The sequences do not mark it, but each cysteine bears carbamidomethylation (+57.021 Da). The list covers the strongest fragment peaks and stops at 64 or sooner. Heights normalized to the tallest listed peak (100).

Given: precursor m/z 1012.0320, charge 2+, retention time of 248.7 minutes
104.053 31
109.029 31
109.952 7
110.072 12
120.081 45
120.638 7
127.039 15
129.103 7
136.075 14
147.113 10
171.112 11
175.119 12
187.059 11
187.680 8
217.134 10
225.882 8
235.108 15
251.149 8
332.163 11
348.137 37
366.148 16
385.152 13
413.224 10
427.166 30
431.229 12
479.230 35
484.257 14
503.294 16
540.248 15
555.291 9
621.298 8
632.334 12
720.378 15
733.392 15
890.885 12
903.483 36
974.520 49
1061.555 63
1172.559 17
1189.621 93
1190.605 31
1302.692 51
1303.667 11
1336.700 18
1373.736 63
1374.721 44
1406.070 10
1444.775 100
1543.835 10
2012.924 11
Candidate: FSMLVAAIQSAGLTETLNR at M+1
Confidence in the match: strong
Modified residues: none
Formula: C88H148N24O28S
Calculated mass: 2021.0616 Da
Bond coverage: 14 of 18
Species: Homo sapiens
Neutral mass: 2022.049 Da (M+1 peak)
Interpreted peaks:
104.053 31 imm. M
109.029 31 ?
109.952 7 ?
110.072 12 ?
120.081 45 imm. F
120.638 7 ?
127.039 15 ?
129.103 7 ?
136.075 14 ?
147.113 10 ?
171.112 11 VA internal
175.119 12 y1
187.059 11 ?
187.680 8 ?
217.134 10 ?
225.882 8 ?
235.108 15 b2
251.149 8 ?
332.163 11 SML internal
348.137 37 b3-H2O
366.148 16 b3
385.152 13 ?
413.224 10 ?
427.166 30 ?
431.229 12 SMLV internal
479.230 35 b4
484.257 14 ?
503.294 16 y4
540.248 15 ?
555.291 9 ?
621.298 8 ?
632.334 12 y5
720.378 15 b7
733.392 15 y6
890.885 12 ?
903.483 36 y8
974.520 49 y9
1061.555 63 y10
1172.559 17 ?
1189.621 93 y11
1190.605 31 ?
1302.692 51 y12
1303.667 11 ?
1336.700 18 ?
1373.736 63 y13
1374.721 44 ?
1406.070 10 ?
1444.775 100 y14
1543.835 10 y15
2012.924 11 ?

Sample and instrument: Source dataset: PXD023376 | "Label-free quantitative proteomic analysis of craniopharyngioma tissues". The sample material stems from Homo sapiens. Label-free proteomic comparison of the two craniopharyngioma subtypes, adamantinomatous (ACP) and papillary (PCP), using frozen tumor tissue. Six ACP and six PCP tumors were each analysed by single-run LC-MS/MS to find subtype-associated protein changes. Conditions of this sample: material: tumor tissue; clinical group: papillary craniopharyngioma. For digestion, trypsin was used. Spectra were acquired by HCD fragmentation; the instrument was Q Exactive Plus.